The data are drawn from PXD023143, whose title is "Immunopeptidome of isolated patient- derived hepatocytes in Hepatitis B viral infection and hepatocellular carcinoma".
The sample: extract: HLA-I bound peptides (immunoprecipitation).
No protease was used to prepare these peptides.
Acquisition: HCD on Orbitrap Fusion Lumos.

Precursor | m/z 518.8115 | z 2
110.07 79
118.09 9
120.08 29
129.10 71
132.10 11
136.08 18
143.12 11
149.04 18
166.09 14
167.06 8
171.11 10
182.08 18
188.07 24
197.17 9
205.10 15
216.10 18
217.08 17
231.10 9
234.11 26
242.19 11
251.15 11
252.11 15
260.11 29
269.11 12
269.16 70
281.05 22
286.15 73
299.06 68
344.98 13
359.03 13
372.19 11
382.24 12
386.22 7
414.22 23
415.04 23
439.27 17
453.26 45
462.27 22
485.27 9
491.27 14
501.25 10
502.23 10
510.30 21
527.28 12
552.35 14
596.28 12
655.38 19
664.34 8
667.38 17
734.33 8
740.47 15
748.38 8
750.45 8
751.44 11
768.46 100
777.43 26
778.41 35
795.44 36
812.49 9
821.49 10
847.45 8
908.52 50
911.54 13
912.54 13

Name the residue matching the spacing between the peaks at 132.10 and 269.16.
Spacing 137.06 -> histidine (H), residue mass 137.06.

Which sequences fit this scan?
KLQDGLLHI
Probability correct: 0.99

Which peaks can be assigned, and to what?
| m/z | ion |
|---|---|
| 768.46 | b_7 |
| 110.07 | immonium H |
| 269.16 | y_2 |
| 908.52 | y_8 |
| 453.26 | b_8^2+ |
| 795.44 | y_7 |
| 778.41 | y_7-17 |
| 777.43 | y_7-18 |
| 510.30 | p-17^2+ |
| 655.38 | b_6 |
| 667.38 | y_6 |
| 740.47 | a_7 |
| 552.35 | y_5 |
| 382.24 | y_3 |
| 751.44 | b_7-17 |
| 132.10 | y_1 |
| 242.19 | b_2 |
| 143.12 | int GL-28 |
| 251.15 | y_2-18 |
| 171.11 | int GL |
| 485.27 | b_4 |
| 750.45 | b_7-18 |

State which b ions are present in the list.
b2, b4, b6, b7 and b8.

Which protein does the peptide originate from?
Metalloproteinase inhibitor 1 (TIMP1, P01033), residues 111 to 119.